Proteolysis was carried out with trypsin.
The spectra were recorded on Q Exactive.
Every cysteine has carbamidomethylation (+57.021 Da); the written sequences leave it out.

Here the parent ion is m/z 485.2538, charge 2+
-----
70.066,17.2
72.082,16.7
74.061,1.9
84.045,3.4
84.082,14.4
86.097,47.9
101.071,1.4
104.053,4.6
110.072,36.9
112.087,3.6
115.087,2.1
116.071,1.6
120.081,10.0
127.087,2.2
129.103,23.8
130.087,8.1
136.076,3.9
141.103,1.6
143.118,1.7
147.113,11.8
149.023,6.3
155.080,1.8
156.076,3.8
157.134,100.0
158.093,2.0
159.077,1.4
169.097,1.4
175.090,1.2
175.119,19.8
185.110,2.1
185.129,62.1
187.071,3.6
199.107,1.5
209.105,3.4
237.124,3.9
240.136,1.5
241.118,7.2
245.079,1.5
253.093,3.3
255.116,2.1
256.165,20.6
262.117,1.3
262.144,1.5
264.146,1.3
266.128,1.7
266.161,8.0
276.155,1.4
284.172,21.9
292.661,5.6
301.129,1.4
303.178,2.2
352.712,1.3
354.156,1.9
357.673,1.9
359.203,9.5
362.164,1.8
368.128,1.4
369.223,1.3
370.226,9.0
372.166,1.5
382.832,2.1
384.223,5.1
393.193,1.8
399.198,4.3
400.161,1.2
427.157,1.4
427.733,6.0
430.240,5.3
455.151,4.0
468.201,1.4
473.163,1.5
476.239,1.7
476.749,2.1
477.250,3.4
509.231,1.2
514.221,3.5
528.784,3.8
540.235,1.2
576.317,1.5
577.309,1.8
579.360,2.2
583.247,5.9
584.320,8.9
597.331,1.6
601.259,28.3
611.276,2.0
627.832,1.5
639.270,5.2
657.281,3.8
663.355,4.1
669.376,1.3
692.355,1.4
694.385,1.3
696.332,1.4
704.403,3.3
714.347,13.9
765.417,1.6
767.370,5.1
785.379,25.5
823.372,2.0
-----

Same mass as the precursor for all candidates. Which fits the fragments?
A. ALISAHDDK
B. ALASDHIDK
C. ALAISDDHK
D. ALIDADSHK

C, sequence ALAISDDHK.

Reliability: 99%
Assignments:
ion	m/z
imm(K-NH3)	84.08
imm(L/I)	86.10
imm(H)	110.07
y1-H2O	129.10
y1-NH3	130.09
y1	147.11
a2	157.13
b2	185.13
int DH	253.09
b3	256.17
y2-H2O	266.16
y2	284.17
y5(2+)	301.13
y6(2+)	357.67
y7(2+)	393.19
y3	399.20
int SDDH	455.15
y4	514.22
y5-H2O	583.25
y5	601.26
y6-H2O	696.33
y6	714.35
y7-H2O	767.37
y7	785.38